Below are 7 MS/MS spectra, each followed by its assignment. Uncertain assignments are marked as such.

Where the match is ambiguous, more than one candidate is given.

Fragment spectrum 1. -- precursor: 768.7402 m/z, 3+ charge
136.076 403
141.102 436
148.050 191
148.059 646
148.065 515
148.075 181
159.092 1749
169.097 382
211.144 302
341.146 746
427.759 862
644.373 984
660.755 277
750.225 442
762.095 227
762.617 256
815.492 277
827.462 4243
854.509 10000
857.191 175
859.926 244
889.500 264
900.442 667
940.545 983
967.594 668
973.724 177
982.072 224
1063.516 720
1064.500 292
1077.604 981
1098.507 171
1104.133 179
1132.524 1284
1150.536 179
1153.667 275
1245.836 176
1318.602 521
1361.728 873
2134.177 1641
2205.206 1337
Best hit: QGASGESLLGYSWLPILLNER picked at isotope +1 [90%]
PTMs: none; Formula: C104H163N27O32; Calculated monoisotopic mass: 2302.1957 Da; Intensity explained: 51%
Ions assigned: 644.373 (y5), 854.509 (y7), 427.759 (y7++), 967.594 (y8), 1153.667 (y9), 900.442 (b10), 1150.536 (b12), 1132.524 (b12-H2O), 1318.602 (b13-H2O), 211.144 (int(LP)), 136.076 (imm(Y)), 159.092 (imm(W))

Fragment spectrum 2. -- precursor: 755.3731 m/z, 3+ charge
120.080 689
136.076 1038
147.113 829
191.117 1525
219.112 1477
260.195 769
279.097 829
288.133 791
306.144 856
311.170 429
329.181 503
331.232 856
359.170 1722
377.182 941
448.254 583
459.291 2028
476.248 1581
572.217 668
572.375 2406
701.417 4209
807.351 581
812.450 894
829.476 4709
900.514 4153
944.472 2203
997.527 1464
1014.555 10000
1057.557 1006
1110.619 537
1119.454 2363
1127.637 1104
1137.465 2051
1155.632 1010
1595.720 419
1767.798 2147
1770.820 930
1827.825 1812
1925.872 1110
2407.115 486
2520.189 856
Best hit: unassigned

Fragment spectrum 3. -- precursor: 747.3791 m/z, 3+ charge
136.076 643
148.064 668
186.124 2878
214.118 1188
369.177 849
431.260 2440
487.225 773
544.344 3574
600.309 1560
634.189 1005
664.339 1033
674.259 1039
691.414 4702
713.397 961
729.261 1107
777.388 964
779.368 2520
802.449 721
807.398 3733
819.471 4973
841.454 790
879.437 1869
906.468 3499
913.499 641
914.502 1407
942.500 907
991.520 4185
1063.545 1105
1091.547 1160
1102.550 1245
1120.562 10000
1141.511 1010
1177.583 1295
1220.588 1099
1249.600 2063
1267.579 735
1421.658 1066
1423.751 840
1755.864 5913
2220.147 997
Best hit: ILDVASLEALNEC(cam)SRRSLR with a potassium ion in place of a proton (+37.956 Da); the site is not settled [30%] or something else [70%]
Ions assigned: 879.437 (b8), 1063.545 (b10), 1177.583 (b11), 1120.562 (prec++)

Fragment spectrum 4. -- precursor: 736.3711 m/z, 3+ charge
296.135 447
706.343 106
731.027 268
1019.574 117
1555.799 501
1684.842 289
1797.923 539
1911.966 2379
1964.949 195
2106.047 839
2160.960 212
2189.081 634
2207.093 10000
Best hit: TH(cam)NLEPYFESFINNLRR [25%] or (cam)-THNLEPYFESFINNLRR [15%] or something else [60%]
Ions assigned (best match): 1019.574 (y8), 1555.799 (y12), 1684.842 (y13), 1797.923 (y14), 1911.966 (y15), 2106.047 (y16), 296.135 (b2), 2207.093 (prec)

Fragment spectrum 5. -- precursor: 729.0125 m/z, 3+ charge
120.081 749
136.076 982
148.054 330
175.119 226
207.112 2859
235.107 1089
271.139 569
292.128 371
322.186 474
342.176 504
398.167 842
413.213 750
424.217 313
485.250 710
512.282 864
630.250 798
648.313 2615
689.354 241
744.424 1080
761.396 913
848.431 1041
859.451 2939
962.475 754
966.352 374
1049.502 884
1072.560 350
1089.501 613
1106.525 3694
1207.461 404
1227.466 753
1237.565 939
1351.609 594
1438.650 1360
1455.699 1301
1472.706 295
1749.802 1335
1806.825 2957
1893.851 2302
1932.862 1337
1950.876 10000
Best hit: AAQAAVASYNMGSDSLYYFR [90%]
PTMs: none; Formula: C97H141N25O31S; Calculated monoisotopic mass: 2183.9946 Da; Intensity explained: 21%
Ions assigned: 175.119 (y1), 322.186 (y2), 485.250 (y3), 648.313 (y4), 761.396 (y5), 848.431 (y6), 271.139 (b3), 342.176 (b4), 413.213 (b5), 512.282 (b6), 1089.501 (y9-H2O), 120.081 (imm(F)), 136.076 (imm(Y))

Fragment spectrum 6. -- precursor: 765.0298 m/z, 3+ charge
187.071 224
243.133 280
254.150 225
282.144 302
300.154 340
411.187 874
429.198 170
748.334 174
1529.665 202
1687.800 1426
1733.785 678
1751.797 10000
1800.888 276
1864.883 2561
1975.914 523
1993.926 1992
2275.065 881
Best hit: DAPVLHIC(cam)ESKAEDWLSPEP [60%] or something else [40%]
Ions assigned: 429.198 (y4), 187.071 (b2), 1751.797 (b15), 1864.883 (b16), 411.187 (y4-H2O), 1529.665 (y13-H2O), 1733.785 (b15-H2O)

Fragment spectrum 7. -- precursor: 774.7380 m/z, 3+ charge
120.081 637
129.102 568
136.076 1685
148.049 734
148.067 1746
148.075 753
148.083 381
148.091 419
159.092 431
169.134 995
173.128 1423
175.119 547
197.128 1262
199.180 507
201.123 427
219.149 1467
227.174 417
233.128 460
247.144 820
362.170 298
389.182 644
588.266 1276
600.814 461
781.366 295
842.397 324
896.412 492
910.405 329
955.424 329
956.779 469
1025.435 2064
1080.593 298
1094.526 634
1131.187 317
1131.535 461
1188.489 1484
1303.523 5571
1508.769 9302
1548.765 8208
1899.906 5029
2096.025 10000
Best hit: no reliable match

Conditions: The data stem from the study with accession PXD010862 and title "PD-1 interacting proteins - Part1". Origin (species): Mus musculus. The study identifies proteins interacting with the coinhibitory receptor PD-1 in primary mouse CD4+ effector T cells by affinity purification of endogenously Twin-Strep-tagged PD-1 followed by mass spectrometry. Cells from PD-1-OST knock-in mice and from wild-type control mice were left unstimulated or treated with pervanadate for 2, 5 or 15 min, in three independent biological replicates. Short-term expanded CD4+ T cells were lysed in n-dodecyl-β-maltoside buffer. Affinity purification was on Strep-Tactin beads with D-biotin elution, then tryptic digestion. Analysis was on an Orbitrap Fusion Lumos using DDA HCD for the spectral library and SWATH-MS for quantification. Digested with trypsin. Acquisition was done on Orbitrap Fusion Lumos. Where isotope peaks gave a fragment's charge, it was converted to its singly charged m/z.